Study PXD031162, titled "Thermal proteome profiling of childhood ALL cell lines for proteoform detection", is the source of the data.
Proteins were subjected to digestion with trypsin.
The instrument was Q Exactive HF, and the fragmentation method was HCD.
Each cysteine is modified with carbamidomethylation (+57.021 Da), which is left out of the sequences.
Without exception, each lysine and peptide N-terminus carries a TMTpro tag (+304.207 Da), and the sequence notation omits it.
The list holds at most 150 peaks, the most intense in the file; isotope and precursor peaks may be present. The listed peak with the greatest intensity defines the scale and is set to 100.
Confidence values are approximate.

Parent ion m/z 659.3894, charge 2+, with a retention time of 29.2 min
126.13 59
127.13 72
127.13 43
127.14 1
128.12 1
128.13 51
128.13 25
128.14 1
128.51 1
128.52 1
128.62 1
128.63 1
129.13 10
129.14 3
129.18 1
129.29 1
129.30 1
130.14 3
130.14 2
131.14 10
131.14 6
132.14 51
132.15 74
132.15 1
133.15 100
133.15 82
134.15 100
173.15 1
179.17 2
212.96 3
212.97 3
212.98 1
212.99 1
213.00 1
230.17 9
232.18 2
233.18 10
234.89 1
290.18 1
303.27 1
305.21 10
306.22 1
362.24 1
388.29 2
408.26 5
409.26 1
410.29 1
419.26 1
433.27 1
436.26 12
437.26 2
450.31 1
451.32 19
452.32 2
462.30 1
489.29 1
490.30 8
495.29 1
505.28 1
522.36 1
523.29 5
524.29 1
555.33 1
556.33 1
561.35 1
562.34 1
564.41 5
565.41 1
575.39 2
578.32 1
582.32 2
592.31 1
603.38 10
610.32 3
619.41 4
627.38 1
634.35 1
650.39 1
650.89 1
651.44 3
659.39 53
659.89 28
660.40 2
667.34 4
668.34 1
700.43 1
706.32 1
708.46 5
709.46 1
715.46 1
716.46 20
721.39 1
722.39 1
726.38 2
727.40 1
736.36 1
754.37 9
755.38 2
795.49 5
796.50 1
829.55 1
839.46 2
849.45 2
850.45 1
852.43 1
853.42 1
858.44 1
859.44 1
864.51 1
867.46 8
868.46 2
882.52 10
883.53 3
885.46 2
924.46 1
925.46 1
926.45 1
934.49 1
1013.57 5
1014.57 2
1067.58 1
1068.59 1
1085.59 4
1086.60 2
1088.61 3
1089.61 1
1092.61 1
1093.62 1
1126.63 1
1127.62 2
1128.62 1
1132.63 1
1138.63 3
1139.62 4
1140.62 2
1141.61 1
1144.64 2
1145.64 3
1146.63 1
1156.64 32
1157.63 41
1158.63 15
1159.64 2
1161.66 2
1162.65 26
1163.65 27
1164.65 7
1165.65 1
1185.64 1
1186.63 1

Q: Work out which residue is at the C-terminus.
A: Residue: lysine (K).

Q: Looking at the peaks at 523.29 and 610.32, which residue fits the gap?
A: Gap: 87.03 | Match: serine (S) | Residue mass: 87.03

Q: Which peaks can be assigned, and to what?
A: y1 = 451.32, y2 = 564.41, y3 = 651.44, y4 = 708.46, y5 = 795.49, y6 = 882.52, b1 = 436.26, b2 = 523.29, b3 = 610.32, b4 = 667.34, b5 = 754.37, b6 = 867.46, y6-H2O = 864.51, b2-H2O = 505.28, b3-H2O = 592.31, b5-H2O = 736.36, b6-H2O = 849.45, a1 = 408.26, a2 = 495.29, a3 = 582.32, a5 = 726.38, a6 = 839.46, prec-H2O(2+) = 650.39, prec(2+) = 659.39, intact tag = 305.21, reporter ion = 126.13, reporter ion = 127.13, reporter ion = 127.13, reporter ion = 127.14, reporter ion = 128.12, reporter ion = 128.13, reporter ion = 128.13, reporter ion = 128.14, reporter ion = 129.13, reporter ion = 129.14, reporter ion = 130.14, reporter ion = 130.14, reporter ion = 131.14, reporter ion = 131.14, reporter ion = 132.14, reporter ion = 132.15, reporter ion = 132.15, reporter ion = 133.15, reporter ion = 133.15, reporter ion = 134.15, intact tag iso1 = 306.22, a1 iso1 = 409.26, b1 iso1 = 437.26, y1 iso1 = 452.32, b2 iso1 = 524.29, y2 iso1 = 565.41, prec-H2O(2+) iso1 = 650.89, prec(2+) iso1 = 659.89, b4 iso1 = 668.34, y4 iso1 = 709.46, b5 iso1 = 755.38, y5 iso1 = 796.50, b6 iso1 = 868.46, y6 iso1 = 883.53

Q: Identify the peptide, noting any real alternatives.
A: MSSGSLK (0.99)

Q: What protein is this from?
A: Nuclear receptor-binding protein (NRBP1, Q9UHY1), residues 153 to 159.

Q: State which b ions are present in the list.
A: b1, b2, b3, b4, b5 and b6.

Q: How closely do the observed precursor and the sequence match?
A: Expected m/z 659.3882; deviation +1.8 ppm.